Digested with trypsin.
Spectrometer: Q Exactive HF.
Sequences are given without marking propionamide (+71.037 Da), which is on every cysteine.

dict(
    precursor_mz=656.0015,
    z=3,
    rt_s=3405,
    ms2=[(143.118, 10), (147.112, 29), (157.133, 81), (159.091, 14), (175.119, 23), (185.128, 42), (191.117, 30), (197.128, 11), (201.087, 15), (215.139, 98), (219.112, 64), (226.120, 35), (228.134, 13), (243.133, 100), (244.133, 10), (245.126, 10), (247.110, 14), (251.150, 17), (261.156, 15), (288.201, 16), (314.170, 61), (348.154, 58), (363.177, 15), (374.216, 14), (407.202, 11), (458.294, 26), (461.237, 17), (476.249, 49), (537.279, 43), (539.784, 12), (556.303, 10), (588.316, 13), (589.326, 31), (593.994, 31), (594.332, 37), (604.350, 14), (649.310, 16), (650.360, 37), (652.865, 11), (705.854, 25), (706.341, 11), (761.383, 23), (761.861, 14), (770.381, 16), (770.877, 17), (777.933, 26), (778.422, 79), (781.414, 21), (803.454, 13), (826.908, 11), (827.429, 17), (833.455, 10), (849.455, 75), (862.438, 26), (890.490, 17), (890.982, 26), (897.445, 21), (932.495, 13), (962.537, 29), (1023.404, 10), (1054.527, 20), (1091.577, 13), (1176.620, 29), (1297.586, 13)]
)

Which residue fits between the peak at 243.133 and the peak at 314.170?
Spacing 71.037 -> alanine (A), residue mass 71.037.

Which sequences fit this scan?
LEALELNECVDHAPTLK 99%

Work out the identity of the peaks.
  243.13 b(2)
  215.14 a(2)
  314.17 b(3)
  147.11 y(1)
  458.29 y(4)
  862.44 y(15)^2+
  705.85 y(12)^2+
  761.38 y(13)-H2O^2+
  781.41 y(7)
  1054.53 y(9)
  770.88 y(13)^2+ iso1
  649.31 y(11)^2+
  770.38 y(13)^2+
  761.86 y(13)-NH3^2+
  826.91 y(14)^2+
  407.20 HAPT internal
  556.30 b(5)
Looks chimeric with: FAELAQIYAQR (2+, m/z 655.35): y(1) 175.12, b(2) 219.11, b(3) 348.15, y(3) 374.22, b(4) 461.24, y(4) 537.28, y(5) 650.36, y(6) 778.42, y(7) 849.46, y(8) 962.54, y(9) 1091.58